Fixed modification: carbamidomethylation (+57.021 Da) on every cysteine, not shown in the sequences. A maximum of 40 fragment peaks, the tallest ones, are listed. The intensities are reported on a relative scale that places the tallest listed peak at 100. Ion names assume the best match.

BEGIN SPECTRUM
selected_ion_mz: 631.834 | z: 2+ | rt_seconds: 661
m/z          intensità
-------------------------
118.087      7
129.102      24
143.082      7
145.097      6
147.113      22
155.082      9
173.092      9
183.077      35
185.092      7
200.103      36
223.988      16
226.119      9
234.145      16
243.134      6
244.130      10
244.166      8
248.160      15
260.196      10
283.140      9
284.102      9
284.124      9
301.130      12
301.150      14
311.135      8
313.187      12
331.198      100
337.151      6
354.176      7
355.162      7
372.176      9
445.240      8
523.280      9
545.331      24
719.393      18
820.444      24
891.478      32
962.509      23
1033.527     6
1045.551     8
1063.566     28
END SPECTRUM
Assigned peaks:
ion	m/z
y1 +K	147.113
y2 +T	248.160
y5 +PTV	545.331
y7 +SS	719.393
y8 +T	820.444
y9 +A	891.478
y10 +A	962.509
y11 +T	1063.566
b2 +AQ	200.103
b3 +T	301.150
y1-H2O	129.102
y11-H2O	1045.551
y11-H2O²⁺	523.280
b2-NH3	183.077
b3-H2O	283.140
b3-NH3	284.124
b4-H2O	354.176
b4-NH3	355.162
int. AA	143.082
int. TA-CO	145.097
int. TA-H2O	155.082
int. TA	173.092
int. SP	185.092
int. TAA-H2O	226.119
int. TAA	244.130
Assignment: AQTAATSSPTVTK
How sure: 99%
Monoisotopic mass: 1261.6514 Da; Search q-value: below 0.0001; Observed mass: 1261.653 Da; Residues the ladder does not order: A1-Q2, P9-V11

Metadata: Experimental condition: organism: Arabidopsis thaliana; strain: Col-0; material: purified chloroplasts from rosette leaves; time: about 9 weeks after sowing; medium: potting mix, short day (10 h light); extract: PreOmics iST lysis, S-trap tryptic digest. The peptides result from digestion with trypsin. These are HCD spectra acquired on Q Exactive HF.